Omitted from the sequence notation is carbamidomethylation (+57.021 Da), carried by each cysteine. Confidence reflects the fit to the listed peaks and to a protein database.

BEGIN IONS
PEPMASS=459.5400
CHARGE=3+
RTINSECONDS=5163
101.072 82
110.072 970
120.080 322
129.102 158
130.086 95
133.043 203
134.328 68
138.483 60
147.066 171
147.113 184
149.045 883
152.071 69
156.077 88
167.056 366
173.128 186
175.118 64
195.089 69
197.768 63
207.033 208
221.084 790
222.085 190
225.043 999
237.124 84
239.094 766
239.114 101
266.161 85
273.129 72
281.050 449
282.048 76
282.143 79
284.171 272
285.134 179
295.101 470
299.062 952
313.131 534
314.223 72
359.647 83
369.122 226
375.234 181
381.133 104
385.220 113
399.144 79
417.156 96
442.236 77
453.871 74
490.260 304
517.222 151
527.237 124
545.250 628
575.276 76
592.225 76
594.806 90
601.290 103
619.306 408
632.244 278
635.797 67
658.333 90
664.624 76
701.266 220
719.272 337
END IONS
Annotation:
147.11 y1+
284.17 y2+
385.22 y3+
545.25 y4+
273.13 y4++
658.33 y5+
313.13 b2+
517.22 b4+
632.24 b5+
719.27 b6+
129.10 y1-H2O+
130.09 y1-NH3+
266.16 y2-H2O+
527.24 y4-H2O+
701.27 b6-H2O+
285.13 a2+
453.87 parent-NH3+++
381.13 int CTH-H2O
399.14 int CTH
110.07 immonium H
120.08 immonium F
133.04 immonium C(cam)
Suggested sequence: [+27.9949]-FHFGDSLCTHK (confidence 75%)

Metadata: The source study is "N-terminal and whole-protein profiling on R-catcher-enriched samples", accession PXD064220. Material from Homo sapiens was analysed. Conditions of this sample: material: cell line lysate, R-catcher-enriched proteins; treatment: R-catcher pull-down (N-terminal arginylation binder); extract: whole-protein tryptic digest, high-pH RPLC fractionated; fraction: high-pH fraction 09. Proteins were proteolysed with trypsin. Spectra were recorded on Q Exactive using HCD fragmentation.